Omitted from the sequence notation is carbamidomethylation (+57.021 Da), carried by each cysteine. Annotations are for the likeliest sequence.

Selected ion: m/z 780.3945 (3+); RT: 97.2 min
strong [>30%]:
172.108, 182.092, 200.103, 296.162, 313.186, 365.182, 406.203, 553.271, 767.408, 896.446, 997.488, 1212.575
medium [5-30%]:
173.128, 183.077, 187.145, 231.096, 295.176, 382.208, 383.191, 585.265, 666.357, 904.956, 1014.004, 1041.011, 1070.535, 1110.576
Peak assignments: 406.203 y4; 553.271 y5; 666.357 y6; 767.408 y7; 896.446 y8; 997.488 y9; 1110.576 y10; 904.956 y16++; 1014.004 y18++; 1070.535 y19++; 200.103 b2; 313.186 b3; 182.092 b2-H2O; 183.077 b2-NH3; 295.176 b3-H2O; 296.162 b3-NH3; 382.208 b4-H2O; 383.191 b4-NH3; 585.265 b6-NH3; 1212.575 b11-NH3; 172.108 a2; 231.096 internal TE
Peptide call: QALSMAINRDEITETIFSGSR (secure, 99%)
Modified residues: none
Molecular formula: C98H163N29O35S
Calculated mass: 2338.1587 Da
Intensity explained: 92%
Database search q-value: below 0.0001
Order not shown by the fragments: Q1-A2, S4-M5, A6-E11, S18-R21

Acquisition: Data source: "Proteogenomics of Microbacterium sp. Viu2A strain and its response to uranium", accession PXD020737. Organism of origin: Microbacterium sp. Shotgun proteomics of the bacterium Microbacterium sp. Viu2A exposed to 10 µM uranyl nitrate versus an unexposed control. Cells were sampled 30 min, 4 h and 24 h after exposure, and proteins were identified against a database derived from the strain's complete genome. Sample details: strain: Viu2A. Enzymatic digestion was performed using trypsin. The spectra were recorded on Q Exactive HF.